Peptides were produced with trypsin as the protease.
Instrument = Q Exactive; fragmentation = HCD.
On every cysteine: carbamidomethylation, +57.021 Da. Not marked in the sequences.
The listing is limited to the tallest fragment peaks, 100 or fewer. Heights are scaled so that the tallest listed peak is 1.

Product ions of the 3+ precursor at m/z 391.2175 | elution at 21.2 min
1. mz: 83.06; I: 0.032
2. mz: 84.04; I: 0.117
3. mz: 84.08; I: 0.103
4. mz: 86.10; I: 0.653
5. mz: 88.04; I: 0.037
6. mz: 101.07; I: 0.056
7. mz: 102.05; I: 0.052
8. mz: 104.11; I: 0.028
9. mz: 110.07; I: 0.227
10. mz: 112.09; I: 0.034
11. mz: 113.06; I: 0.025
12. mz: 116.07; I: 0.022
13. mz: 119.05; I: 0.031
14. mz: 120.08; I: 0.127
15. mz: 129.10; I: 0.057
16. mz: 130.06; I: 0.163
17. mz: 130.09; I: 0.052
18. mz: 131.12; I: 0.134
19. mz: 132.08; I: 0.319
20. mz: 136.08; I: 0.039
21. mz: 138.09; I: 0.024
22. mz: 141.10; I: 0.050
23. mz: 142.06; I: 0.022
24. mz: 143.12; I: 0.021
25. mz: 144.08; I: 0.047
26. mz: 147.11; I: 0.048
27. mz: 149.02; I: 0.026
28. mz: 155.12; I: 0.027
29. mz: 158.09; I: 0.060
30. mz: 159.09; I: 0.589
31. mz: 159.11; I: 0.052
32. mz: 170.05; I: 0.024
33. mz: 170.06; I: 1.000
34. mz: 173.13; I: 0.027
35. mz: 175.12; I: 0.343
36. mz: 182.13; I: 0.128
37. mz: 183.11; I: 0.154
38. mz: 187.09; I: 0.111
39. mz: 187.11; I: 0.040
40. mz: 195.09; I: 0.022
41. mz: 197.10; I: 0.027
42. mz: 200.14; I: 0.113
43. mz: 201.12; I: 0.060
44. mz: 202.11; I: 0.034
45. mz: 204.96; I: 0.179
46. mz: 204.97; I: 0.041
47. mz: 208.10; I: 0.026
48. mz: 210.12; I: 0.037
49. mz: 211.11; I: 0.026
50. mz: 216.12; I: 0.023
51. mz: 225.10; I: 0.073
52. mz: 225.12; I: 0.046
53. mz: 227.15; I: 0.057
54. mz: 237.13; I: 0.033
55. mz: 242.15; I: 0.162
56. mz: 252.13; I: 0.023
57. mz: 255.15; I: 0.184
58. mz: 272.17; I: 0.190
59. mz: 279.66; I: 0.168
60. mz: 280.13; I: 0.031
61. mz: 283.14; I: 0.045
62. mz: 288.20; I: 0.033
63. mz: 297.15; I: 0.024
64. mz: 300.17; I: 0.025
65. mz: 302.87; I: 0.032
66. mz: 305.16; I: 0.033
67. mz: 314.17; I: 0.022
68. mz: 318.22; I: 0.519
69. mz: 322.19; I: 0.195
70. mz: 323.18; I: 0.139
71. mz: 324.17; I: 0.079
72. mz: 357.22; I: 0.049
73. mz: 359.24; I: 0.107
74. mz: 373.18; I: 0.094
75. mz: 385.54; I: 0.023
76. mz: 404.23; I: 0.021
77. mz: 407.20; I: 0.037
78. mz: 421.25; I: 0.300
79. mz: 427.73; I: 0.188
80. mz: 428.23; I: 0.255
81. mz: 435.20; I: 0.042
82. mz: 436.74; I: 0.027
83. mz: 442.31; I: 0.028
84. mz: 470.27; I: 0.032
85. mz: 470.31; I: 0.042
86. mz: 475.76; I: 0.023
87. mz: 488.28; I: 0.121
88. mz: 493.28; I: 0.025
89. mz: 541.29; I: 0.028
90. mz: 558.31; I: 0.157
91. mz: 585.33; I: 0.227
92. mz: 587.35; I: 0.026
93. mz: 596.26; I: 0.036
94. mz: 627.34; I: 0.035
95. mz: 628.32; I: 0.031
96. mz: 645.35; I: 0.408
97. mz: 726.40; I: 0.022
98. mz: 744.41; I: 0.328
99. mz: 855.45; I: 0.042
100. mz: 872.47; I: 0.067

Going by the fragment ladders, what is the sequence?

The precursor has m/z 391.2175 and charge 3+, which gives a neutral mass of 1170.631 Da.

y-ion ladder, read starting at the C-terminus, from H2O plus a proton (19.018):
y1 175.12: +156.10 = R
y2 322.19: +147.07 = F
y3 421.25: +99.06 = V
y4 558.31: +137.06 = H
y5 645.35: +87.04 = S
y6 744.41: +99.06 = V
y7 872.47: +128.06 = Q
Mass difference, last y ion to MH+: 299.17 = possibly L/I + W

b series, read from the N-terminus, beginning at a proton (1.007):
b2 300.17: +299.16 = possibly L/I + W
b3 428.23: +128.06 = Q

These singly charged ions give only part of the sequence: (299.16 Da)QVSHVFR.

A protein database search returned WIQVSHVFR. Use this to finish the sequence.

WI weighs 299.163, for the gap of 299.16.
Peptide mass: 1170.630 Da (calculated).

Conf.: near certain
Peaks accounted for:
- imm L/I, 86.10
- imm W, 159.09
- y(5), 645.35
- y(1), 175.12
- y(6), 744.41
- y(3), 421.25
- b(3), 428.23
- imm H, 110.07
- y(2), 322.19
- a(2), 272.17
- y(7)-H2O++, 427.73
- y(4)++, 279.66
- internal-IQ, 242.15
- y(4), 558.31
- y(5)++, 323.18
- imm F, 120.08
- imm Q-NH3, 84.04
- internal-VSH, 324.17
- internal-SH, 225.10
- y(7), 872.47
- y(1)-NH3, 158.09
- imm Q, 101.07
- internal-VS-CO, 159.11
- y(7)-NH3, 855.45
- internal-VS, 187.11
- y(5)-H2O, 627.34
- imm R-NH3, 112.09
- internal-HV, 237.13
- y(2)-NH3, 305.16
- y(5)-NH3, 628.32
- y(4)-NH3, 541.29
- y(7)++, 436.74
- internal-SH-CO, 197.10
- b(2), 300.17
- y(8)++, 493.28
- p-NH3+++, 385.54
- y(6)-H2O, 726.40
- y(5)-H2O++, 314.17
- y(3)-NH3, 404.23